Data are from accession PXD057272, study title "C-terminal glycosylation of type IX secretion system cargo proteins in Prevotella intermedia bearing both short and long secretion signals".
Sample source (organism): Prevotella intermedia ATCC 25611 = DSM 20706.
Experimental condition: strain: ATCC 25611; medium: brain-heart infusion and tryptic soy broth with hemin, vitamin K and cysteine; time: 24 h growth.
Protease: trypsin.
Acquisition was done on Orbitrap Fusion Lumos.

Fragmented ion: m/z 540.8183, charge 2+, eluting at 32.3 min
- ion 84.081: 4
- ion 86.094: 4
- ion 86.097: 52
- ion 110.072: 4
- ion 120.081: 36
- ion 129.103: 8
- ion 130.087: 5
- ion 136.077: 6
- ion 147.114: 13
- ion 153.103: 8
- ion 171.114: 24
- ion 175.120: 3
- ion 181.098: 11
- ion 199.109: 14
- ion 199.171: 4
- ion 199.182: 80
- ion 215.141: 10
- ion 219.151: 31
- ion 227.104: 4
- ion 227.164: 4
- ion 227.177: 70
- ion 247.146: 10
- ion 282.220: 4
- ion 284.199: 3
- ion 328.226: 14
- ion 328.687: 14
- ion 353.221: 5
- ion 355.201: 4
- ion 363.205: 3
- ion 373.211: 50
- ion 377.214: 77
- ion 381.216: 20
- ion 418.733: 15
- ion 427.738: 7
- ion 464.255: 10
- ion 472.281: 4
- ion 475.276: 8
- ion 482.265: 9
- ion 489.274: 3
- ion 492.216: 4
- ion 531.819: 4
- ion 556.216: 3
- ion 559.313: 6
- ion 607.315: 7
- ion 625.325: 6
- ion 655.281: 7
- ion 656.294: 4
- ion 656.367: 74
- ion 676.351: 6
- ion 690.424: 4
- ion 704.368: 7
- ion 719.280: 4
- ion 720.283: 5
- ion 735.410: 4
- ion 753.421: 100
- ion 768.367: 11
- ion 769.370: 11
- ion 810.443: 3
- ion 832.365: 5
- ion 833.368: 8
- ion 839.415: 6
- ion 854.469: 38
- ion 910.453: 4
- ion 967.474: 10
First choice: LLTPPSVPEK (confidence 99%)
Mods: none
Formula: C50H85N11O15
Precursor error: -0.6 ppm
Bonds covered: 7 of 9
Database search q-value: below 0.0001
Neutral mass: 1079.622 Da
Peaks accounted for:
- ion 84.081: 4 K-NH3 immonium
- ion 86.094: 4 ?
- ion 86.097: 52 L/I immonium
- ion 110.072: 4 ?
- ion 120.081: 36 ?
- ion 129.103: 8 y(1)-H2O
- ion 130.087: 5 y(1)-NH3
- ion 136.077: 6 ?
- ion 147.114: 13 y(1)
- ion 153.103: 8 ?
- ion 171.114: 24 ?
- ion 175.120: 3 ?
- ion 181.098: 11 int. TP-H2O
- ion 199.109: 14 int. TP
- ion 199.171: 4 ?
- ion 199.182: 80 a(2)
- ion 215.141: 10 int. LT
- ion 219.151: 31 ?
- ion 227.104: 4 int. PE
- ion 227.164: 4 ?
- ion 227.177: 70 b(2)
- ion 247.146: 10 ?
- ion 282.220: 4 ?
- ion 284.199: 3 ?
- ion 328.226: 14 b(3)
- ion 328.687: 14 y(6) 2+
- ion 353.221: 5 ?
- ion 355.201: 4 y(3)-H2O
- ion 363.205: 3 ?
- ion 373.211: 50 y(3)
- ion 377.214: 77 y(7) 2+
- ion 381.216: 20 int. PPSV
- ion 418.733: 15 y(8)-H2O 2+
- ion 427.738: 7 y(8) 2+
- ion 464.255: 10 ?
- ion 472.281: 4 y(4)
- ion 475.276: 8 y(9)-H2O 2+
- ion 482.265: 9 ?
- ion 489.274: 3 ?
- ion 492.216: 4 ?
- ion 531.819: 4 precursor-H2O 2+
- ion 556.216: 3 ?
- ion 559.313: 6 y(5)
- ion 607.315: 7 int. PPSVPE
- ion 625.325: 6 ?
- ion 655.281: 7 ?
- ion 656.294: 4 ?
- ion 656.367: 74 y(6)
- ion 676.351: 6 ?
- ion 690.424: 4 b(7)-H2O
- ion 704.368: 7 ?
- ion 719.280: 4 ?
- ion 720.283: 5 ?
- ion 735.410: 4 y(7)-H2O
- ion 753.421: 100 y(7)
- ion 768.367: 11 ?
- ion 769.370: 11 ?
- ion 810.443: 3 ?
- ion 832.365: 5 ?
- ion 833.368: 8 ?
- ion 839.415: 6 ?
- ion 854.469: 38 y(8)
- ion 910.453: 4 ?
- ion 967.474: 10 ?
Probably co-isolated: LGAYEC[+57.0215]VIR [z=2] - b(2) 171.114, y(1) 175.120, y(5) 676.351, y(6) 839.415, y(7) 910.453, y(8) 967.474